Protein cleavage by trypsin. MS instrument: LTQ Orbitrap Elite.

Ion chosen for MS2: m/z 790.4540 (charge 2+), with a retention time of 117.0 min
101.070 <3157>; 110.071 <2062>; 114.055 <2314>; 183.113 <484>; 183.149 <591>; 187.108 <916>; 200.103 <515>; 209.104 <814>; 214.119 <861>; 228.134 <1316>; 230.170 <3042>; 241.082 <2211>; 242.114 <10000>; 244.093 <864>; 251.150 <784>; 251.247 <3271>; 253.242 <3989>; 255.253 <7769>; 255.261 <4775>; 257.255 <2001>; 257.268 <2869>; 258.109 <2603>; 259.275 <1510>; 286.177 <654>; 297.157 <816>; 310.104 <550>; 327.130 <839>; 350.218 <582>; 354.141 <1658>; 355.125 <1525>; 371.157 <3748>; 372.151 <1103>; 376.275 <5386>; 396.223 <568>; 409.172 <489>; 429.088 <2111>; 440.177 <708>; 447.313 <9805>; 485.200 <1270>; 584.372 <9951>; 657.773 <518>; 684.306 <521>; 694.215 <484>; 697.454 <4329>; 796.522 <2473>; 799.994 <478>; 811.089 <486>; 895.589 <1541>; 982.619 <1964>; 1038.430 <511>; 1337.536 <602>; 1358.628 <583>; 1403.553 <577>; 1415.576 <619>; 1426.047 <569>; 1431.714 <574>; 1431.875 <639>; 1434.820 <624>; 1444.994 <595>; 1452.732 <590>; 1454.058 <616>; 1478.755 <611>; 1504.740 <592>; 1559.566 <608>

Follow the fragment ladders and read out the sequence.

A precursor at m/z 790.4540 with charge 2+ means a neutral mass of 1578.893 Da.

Start at 19.018 (water plus a proton) and follow the y series from the C-terminus:
y1 376.275: +357.257 = K(+229.16)
y2 447.313: +71.038 = A
y3 584.372: +137.059 = H
y4 697.454: +113.082 = L/I
y5 796.522: +99.068 = V
y6 895.589: +99.067 = V
y7 982.619: +87.030 = S
MH+ exceeds the last y ion by 597.28, corresponding to an unread stretch

From the N-terminus, the b series, with one proton (1.007) as its origin:
b1 114.055: +113.048 = A with the terminal +42.01
b2 242.114: +128.059 = Q
b3 371.157: +129.043 = E
b4 485.200: +114.043 = N

Between the cleavages of b 485.200 and y 982.619, by the precursor mass: 113.09 = L/I

The peptide matched here is (ac)-AQENLSVVLHAK(tmt); its mass is calculated as 1578.893 Da. The ladders do not distinguish L from I.

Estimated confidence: very high
Ion assignments: 242.114 = b2; 584.372 = y3; 447.313 = y2; 376.275 = y1; 697.454 = y4; 371.157 = b3; 101.070 = immonium Q; 230.170 = whole tag; 258.109 = internal QE; 796.522 = y5; 114.055 = b1; 110.071 = immonium H; 982.619 = y7; 354.141 = internal QEN-H2O; 895.589 = y6; 228.134 = internal NL; 485.200 = b4; 372.151 = internal QEN; 187.108 = internal SV; 244.093 = internal EN; 214.119 = a2; 209.104 = internal HA; 251.150 = internal LH; 286.177 = internal SVV; 350.218 = internal VLH